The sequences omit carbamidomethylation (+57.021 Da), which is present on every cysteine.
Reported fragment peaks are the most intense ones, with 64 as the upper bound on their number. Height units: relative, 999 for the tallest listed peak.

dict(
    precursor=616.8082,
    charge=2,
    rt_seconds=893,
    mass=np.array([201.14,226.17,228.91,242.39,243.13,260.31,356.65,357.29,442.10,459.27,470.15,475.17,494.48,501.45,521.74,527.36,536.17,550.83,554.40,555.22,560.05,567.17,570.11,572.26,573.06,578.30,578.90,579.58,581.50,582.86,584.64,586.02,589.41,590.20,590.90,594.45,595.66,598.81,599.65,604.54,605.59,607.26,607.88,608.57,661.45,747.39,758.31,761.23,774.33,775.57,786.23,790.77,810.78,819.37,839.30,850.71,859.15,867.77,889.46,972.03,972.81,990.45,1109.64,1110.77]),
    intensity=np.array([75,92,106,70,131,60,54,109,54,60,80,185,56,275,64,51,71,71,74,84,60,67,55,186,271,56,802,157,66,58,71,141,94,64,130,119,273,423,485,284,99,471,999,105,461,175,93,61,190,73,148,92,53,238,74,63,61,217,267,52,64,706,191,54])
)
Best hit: NQTDIGETINK - very high, 99%
Modified residues: none
Calculated monoisotopic mass: 1231.6044 Da
Mass error: -2.1 ppm
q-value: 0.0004
Organism: Acetobacterium wieringae
Measured neutral mass: 1231.602 Da
Stretches of unproven order: T8-K11
Identified fragments: {"226.17": "b2-NH3", "243.13": "b2", "357.29": "y3-NH3", "442.10": "b4-NH3", "459.27": "b4", "475.17": "y4", "554.40": "b5-H2O", "555.22": "b5-NH3", "560.05": "y10^2", "572.26": "b5", "604.54": "y5", "605.59": "y5 isotope", "607.88": "p-H2O^2", "661.45": "y6", "758.31": "b7", "774.33": "y7", "889.46": "y8", "990.45": "y9"}

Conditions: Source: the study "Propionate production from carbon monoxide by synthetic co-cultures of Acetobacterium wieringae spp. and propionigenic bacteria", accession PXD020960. Species in the dataset: Acetobacterium wieringae and Anaerotignum neopropionicum DSM 3847. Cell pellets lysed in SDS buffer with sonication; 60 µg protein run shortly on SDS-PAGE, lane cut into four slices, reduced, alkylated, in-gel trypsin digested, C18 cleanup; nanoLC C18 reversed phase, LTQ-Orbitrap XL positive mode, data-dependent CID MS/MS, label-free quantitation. Recorded for this sample: strain: Acetobacterium wieringae strain JM + Anaerotignum neopropionicum DSM 3847; material: cell pellet; treatment: carbon monoxide with 20 mM acetate; medium: basal medium with 1 mM formate, 0.1 g/L yeast extract, 20 mM acetate, CO/N2/CO2 (50:30:20) headspace; time: day 4; extract: SDS lysate, in-gel trypsin digest; fraction: gel slice 2. enzyme=trypsin. Note that fragmentation was by CID. The fragment scans are low resolution (about ±0.5 m/z).